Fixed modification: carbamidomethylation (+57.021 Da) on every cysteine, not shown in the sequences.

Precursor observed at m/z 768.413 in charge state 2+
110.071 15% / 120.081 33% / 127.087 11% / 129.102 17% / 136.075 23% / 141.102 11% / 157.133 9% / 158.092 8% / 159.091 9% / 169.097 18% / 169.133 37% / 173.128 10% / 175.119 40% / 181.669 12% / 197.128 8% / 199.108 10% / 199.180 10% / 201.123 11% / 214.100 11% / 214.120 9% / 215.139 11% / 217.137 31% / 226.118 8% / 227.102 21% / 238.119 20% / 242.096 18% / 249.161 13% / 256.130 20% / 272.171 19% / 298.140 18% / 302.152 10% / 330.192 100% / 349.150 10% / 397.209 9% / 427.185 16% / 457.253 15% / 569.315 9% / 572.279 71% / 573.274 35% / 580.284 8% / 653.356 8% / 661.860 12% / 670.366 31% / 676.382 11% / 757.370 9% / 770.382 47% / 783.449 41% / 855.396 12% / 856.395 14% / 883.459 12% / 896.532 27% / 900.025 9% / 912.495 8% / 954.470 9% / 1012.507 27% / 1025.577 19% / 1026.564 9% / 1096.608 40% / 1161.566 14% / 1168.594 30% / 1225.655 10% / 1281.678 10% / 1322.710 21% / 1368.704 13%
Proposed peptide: VNPEAELLTAVSHR (prob. 99%)
Calculated monoisotopic mass: 1534.8104 Da; Intensity explained: 27%; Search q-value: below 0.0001; Protein: Uridylate kinase (pyrH, P9WHK5); Residues: 197-210; Stretches of unproven order: V1-N2, A10-H13
Assigned peaks: 175.119: y1, 569.315: y5, 670.366: y6, 783.449: y7, 896.532: y8, 1025.577: y9, 1096.608: y10, 1225.655: y11, 1322.710: y12, 661.860: y12++, 214.120: b2, 158.092: y1-NH3, 298.140: internal PEA, 427.185: internal PEAE, 653.356: internal PEAELL, 110.071: immonium H
Another precursor seems to contribute: IMGASITSDGFHMVAPDPNGER/3 at m/z 768.03, with 302.152: b3, 572.279: y5, 855.396: y8, 954.470: y9

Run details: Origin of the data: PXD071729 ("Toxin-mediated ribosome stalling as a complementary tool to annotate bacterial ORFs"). In terms of species, the sample is from Mycobacterium tuberculosis H37Rv. Protease for the digest: trypsin. Measured on Orbitrap Eclipse.